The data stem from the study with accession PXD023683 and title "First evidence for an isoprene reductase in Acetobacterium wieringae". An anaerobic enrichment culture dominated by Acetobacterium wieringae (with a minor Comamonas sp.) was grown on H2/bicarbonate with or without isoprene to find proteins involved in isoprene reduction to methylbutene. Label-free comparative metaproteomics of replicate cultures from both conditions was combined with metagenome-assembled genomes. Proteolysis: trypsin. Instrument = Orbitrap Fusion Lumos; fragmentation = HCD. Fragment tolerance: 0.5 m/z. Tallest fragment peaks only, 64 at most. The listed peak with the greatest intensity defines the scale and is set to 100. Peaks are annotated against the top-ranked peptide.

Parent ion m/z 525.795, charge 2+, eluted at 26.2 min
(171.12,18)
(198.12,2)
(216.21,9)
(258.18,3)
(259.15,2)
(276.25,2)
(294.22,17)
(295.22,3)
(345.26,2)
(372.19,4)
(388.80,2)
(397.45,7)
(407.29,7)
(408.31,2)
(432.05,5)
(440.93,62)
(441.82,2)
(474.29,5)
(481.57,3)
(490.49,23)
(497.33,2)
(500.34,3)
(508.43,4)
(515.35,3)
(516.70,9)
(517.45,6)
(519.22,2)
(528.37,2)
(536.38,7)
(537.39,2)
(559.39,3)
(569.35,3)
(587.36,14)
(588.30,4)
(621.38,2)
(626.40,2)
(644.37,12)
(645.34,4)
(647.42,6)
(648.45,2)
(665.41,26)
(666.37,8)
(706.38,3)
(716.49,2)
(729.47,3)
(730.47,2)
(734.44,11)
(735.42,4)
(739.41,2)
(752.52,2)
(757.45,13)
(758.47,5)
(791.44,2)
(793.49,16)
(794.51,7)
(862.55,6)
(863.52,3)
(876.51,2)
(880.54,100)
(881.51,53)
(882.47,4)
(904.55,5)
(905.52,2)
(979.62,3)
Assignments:
* 880.54 = y7
* 440.93 = y7²⁺
* 881.51 = y7 M+1
* 665.41 = y5
* 490.49 = y8²⁺
* 171.12 = b2
* 294.22 = y2
* 793.49 = y6
* 757.45 = b7
* 644.37 = b6
* 516.70 = parent-H2O²⁺
* 666.37 = y5 M+1
* 794.51 = y6 M+1
* 536.38 = y4
* 407.29 = y3
* 647.42 = y5-H2O
* 862.55 = y7-H2O
* 904.55 = b8
* 758.47 = b7 M+1
* 645.34 = b6 M+1
* 258.18 = b3
* 729.47 = a7
* 515.35 = b5
* 979.62 = y8
* 276.25 = y2-H2O
* 739.41 = b7-H2O
* 497.33 = b5-H2O
* 905.52 = b8 M+1
* 537.39 = y4 M+1
* 408.31 = y3 M+1
* 626.40 = b6-H2O
Peptide call: AVSKEEIFK
Chance of being right: 99%
Also possible: none in contention
Mods: none
Chemical formula: C48H79N11O15
Theoretical neutral mass: 1049.5757 Da
Matched intensity: 77%
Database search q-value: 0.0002